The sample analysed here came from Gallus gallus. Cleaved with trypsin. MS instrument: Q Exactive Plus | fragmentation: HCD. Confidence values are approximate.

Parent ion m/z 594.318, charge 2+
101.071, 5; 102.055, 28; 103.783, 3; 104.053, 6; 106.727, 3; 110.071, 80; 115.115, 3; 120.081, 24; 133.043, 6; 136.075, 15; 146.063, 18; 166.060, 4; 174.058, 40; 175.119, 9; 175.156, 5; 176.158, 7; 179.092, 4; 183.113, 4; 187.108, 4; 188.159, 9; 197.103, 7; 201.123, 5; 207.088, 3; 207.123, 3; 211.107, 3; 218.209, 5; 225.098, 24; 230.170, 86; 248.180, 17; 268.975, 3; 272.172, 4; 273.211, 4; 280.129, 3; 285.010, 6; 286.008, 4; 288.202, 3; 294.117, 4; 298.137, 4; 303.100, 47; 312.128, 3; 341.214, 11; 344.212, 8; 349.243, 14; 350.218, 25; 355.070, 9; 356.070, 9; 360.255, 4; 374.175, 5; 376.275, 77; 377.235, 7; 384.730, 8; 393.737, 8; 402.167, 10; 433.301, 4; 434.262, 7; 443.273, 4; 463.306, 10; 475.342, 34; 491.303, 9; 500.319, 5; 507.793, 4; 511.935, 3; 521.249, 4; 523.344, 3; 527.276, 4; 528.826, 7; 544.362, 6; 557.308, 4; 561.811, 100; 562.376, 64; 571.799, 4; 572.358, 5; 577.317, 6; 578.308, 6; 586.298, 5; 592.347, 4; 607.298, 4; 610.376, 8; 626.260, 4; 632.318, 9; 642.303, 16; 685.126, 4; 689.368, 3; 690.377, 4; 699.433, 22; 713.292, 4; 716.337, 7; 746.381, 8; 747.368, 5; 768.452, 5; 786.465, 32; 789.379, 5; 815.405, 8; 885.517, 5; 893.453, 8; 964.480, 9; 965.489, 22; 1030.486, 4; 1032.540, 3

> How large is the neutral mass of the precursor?
1186.621 Da = 2 × (m/z − 1.00728).

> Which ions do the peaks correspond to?
376.275	y1 +K[TMT6plex]
475.342	y2 +V
562.376	y3 +S
699.433	y4 +H
350.218	y4++
786.465	y5 +S
393.737	y5++
443.273	y6++ +V
507.793	y7++ +E
174.058	b1 +[Acetyl]-M
303.100	b2 +E
402.167	b3 +V
626.260	b5 +SH
713.292	b6 +S
544.362	y3-H2O
341.214	y4-H2O++
768.452	y5-H2O
384.730	y5-H2O++
434.262	y6-H2O++
146.063	a1
374.175	a3
187.108	internal-VS
197.103	internal-SH-CO
207.088	internal-SH-H2O
225.098	internal-SH
294.117	internal-SHS-H2O
312.128	internal-SHS
102.055	imm E
104.053	imm M
110.071	imm H
230.170	intact tag

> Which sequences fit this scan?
{"[Acetyl]-MEVSHSVK[TMT6plex]": 0.99}

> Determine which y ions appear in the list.
y1, y2, y3, y4, y5, y6 and y7.